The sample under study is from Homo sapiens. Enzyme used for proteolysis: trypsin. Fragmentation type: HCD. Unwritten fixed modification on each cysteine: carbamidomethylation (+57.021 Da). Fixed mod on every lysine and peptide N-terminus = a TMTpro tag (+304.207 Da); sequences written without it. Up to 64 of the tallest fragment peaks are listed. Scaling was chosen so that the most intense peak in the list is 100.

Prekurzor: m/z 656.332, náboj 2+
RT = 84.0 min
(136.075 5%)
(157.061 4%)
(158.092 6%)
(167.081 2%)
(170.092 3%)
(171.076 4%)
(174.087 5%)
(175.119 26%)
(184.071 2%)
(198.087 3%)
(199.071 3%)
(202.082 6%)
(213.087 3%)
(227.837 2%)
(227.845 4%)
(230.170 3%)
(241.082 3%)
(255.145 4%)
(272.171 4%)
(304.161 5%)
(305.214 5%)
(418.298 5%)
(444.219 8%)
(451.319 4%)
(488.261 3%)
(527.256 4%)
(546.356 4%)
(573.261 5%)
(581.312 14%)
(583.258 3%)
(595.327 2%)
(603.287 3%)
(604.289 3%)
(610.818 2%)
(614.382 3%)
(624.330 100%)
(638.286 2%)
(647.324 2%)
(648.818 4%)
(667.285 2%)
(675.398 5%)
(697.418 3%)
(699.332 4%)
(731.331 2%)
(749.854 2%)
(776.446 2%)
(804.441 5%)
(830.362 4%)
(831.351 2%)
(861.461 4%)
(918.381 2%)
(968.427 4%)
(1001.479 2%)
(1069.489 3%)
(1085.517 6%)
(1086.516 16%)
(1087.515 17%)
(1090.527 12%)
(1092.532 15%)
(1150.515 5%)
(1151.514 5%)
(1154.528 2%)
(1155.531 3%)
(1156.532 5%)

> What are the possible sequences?
LQEEGM(ox)ER (99%)

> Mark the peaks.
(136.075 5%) unassigned
(157.061 4%) unassigned
(158.092 6%) y1-NH3
(167.081 2%) unassigned
(170.092 3%) unassigned
(171.076 4%) unassigned
(174.087 5%) unassigned
(175.119 26%) y1
(184.071 2%) unassigned
(198.087 3%) unassigned
(199.071 3%) unassigned
(202.082 6%) unassigned
(213.087 3%) unassigned
(227.837 2%) unassigned
(227.845 4%) unassigned
(230.170 3%) unassigned
(241.082 3%) unassigned
(255.145 4%) unassigned
(272.171 4%) unassigned
(304.161 5%) y2
(305.214 5%) cleaved tag
(418.298 5%) b1
(444.219 8%) y4-CH4SO
(451.319 4%) unassigned
(488.261 3%) unassigned
(527.256 4%) unassigned
(546.356 4%) b2
(573.261 5%) y5-CH4SO
(581.312 14%) unassigned
(583.258 3%) unassigned
(595.327 2%) unassigned
(603.287 3%) unassigned
(604.289 3%) unassigned
(610.818 2%) unassigned
(614.382 3%) unassigned
(624.330 100%) p-CH4SO++
(638.286 2%) unassigned
(647.324 2%) p-H2O++
(648.818 4%) unassigned
(667.285 2%) unassigned
(675.398 5%) b3
(697.418 3%) unassigned
(699.332 4%) unassigned
(731.331 2%) unassigned
(749.854 2%) unassigned
(776.446 2%) a4
(804.441 5%) b4
(830.362 4%) y7-CH4SO
(831.351 2%) unassigned
(861.461 4%) b5
(918.381 2%) unassigned
(968.427 4%) unassigned
(1001.479 2%) unassigned
(1069.489 3%) unassigned
(1085.517 6%) unassigned
(1086.516 16%) unassigned
(1087.515 17%) unassigned
(1090.527 12%) unassigned
(1092.532 15%) unassigned
(1150.515 5%) unassigned
(1151.514 5%) unassigned
(1154.528 2%) unassigned
(1155.531 3%) unassigned
(1156.532 5%) unassigned

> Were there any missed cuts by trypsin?
No missed cleavages.

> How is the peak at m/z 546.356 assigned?
The ion at m/z 546.356 is b2, corresponding to the first 2 residues (LQ), charge 1+.

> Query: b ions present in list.
b1, b2, b3, b4 and b5.

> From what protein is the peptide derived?
E3 ubiquitin-protein ligase LRSAM1 (LRSAM1, Q6UWE0), residues 565 to 572.